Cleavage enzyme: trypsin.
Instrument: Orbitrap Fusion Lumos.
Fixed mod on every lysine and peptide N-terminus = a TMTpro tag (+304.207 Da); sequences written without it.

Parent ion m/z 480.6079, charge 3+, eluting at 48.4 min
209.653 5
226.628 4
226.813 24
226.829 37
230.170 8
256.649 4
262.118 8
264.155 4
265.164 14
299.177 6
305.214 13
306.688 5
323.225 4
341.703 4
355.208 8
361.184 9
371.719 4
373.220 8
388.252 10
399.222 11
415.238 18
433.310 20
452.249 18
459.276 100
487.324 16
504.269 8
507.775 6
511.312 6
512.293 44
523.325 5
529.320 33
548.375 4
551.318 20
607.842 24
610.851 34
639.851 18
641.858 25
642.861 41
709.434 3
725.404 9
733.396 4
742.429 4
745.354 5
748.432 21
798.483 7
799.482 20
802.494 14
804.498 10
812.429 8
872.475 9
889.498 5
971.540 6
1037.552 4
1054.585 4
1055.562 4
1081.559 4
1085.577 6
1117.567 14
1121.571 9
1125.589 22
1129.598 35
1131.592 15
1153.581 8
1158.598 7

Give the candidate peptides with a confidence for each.
M(+15.99)VFNVPTRR
Assignment confidence: confident, 99%

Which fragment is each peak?
y4-NH3++ = 256.65 | y4++ = 265.16 | intact tag = 305.21 | internal-PTR = 355.21 | internal-VFN = 361.18 | y6++ = 371.72 | y3-NH3+ = 415.24 | b1+ = 452.25 | parent-CH4SO+++ = 459.28 | y4-H2O+ = 511.31 | y4-NH3+ = 512.29 | a2+ = 523.33 | y4+ = 529.32 | b2+ = 551.32 | y6-NH3+ = 725.40 | y6+ = 742.43 | b4-CH4SO+ = 748.43 | b4+ = 812.43 | y7-NH3+ = 872.48 | y7+ = 889.50 | y8-NH3+ = 971.54

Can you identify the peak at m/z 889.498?
m/z 889.498 is y7+: the last 7 residues (FNVPTRR), charge 1+.

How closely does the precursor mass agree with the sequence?
The theoretical value, m/z 480.6086, yields a relative error of -1.4 ppm.